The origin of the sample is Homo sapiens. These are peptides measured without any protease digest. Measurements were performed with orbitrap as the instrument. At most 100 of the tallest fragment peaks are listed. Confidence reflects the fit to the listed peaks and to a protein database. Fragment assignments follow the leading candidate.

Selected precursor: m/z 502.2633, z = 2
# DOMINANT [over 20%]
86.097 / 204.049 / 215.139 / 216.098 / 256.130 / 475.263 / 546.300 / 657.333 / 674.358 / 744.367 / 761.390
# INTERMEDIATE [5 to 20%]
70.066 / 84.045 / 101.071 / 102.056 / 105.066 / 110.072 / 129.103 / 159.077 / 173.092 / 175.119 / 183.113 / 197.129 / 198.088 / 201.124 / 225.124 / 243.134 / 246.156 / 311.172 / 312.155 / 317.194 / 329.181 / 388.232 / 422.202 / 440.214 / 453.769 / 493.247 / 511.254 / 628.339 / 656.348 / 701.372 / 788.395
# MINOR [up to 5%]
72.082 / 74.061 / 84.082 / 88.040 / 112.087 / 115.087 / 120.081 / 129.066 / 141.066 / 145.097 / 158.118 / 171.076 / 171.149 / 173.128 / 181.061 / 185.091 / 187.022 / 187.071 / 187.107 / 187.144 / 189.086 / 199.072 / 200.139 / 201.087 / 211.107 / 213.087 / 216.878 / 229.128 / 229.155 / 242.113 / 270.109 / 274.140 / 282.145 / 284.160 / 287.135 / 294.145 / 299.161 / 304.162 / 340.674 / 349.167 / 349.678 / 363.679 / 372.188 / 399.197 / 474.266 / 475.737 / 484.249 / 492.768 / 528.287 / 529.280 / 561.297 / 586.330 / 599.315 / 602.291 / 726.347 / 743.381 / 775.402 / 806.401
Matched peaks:
- 175.119: y1 +R
- 246.156: y2 +A
- 317.194: y3 +A
- 388.232: y4 +A
- 475.263: y5 +S
- 546.300: y6 +A
- 674.358: y7 +Q
- 761.390: y8 +S
- 243.134: b2 +EL
- 229.128: y2-NH3
- 528.287: y6-H2O
- 656.348: y7-H2O
- 657.333: y7-NH3
- 743.381: y8-H2O
- 744.367: y8-NH3
- 225.124: b2-H2O
- 312.155: b3-H2O
- 440.214: b4-H2O
- 511.254: b5-H2O
- 102.056: a1
- 215.139: a2
- 141.066: int AS-H2O
- 159.077: int AS
- 173.128: int LS-CO
- 183.113: int LS-H2O
- 198.088: int SQ-H2O
- 201.124: int LS
- 216.098: int SQ
- 287.135: int SQA
- 311.172: int LSQ-H2O
- 329.181: int LSQ
- 84.045: imm E-H2O
- 86.097: imm L/I
- 101.071: imm Q
- 112.087: imm R-NH3
Shortlist:
  ELSQASAAAR, probability 0.99
Chemical formula: C40H70N14O16; Theoretical neutral mass: 1002.5094 Da; Explained intensity: 70%; Precursor neutral mass: 1002.512 Da; Stretches of unproven order: E1-L2